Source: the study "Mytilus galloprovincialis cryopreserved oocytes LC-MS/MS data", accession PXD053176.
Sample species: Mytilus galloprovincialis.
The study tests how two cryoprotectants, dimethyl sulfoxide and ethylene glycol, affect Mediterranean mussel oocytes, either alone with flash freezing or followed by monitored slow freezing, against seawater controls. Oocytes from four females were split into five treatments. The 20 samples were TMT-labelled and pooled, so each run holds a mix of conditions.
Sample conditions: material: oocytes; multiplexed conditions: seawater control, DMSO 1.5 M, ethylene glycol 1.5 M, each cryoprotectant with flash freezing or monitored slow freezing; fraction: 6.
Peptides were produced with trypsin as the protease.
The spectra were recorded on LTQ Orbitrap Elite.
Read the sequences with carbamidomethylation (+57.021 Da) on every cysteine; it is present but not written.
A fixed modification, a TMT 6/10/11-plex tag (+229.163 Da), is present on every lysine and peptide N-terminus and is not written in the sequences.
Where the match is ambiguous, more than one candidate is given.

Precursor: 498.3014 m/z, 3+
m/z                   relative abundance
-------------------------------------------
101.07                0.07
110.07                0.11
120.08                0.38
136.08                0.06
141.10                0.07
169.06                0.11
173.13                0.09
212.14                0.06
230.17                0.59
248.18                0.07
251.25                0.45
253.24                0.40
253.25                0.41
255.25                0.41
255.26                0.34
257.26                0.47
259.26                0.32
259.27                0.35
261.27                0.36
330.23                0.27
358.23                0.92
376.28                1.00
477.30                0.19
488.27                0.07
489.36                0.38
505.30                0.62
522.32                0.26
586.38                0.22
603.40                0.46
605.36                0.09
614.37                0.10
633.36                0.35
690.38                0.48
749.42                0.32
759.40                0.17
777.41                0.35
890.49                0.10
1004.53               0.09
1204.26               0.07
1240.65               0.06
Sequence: QFQGSLNIK
ID confidence: 99%
Competing matches: none found
PTMs: only the fixed ones
Calculated mass: 1491.8815 Da
Mass error: +0.6 ppm
Bonds covered: 8 of 8
Neutral mass: 1491.882 Da
Order taken from the database: none
Assigned peaks: 376.28 y1, 489.36 y2, 603.40 y3, 358.23 b1, 505.30 b2, 633.36 b3, 690.38 b4, 777.41 b5, 890.49 b6, 1004.53 b7, 586.38 y3-NH3, 488.27 b2-NH3, 759.40 b5-H2O, 330.23 a1, 477.30 a2, 605.36 a3, 749.42 a5, 101.07 imm. Q, 120.08 imm. F, 230.17 cleaved tag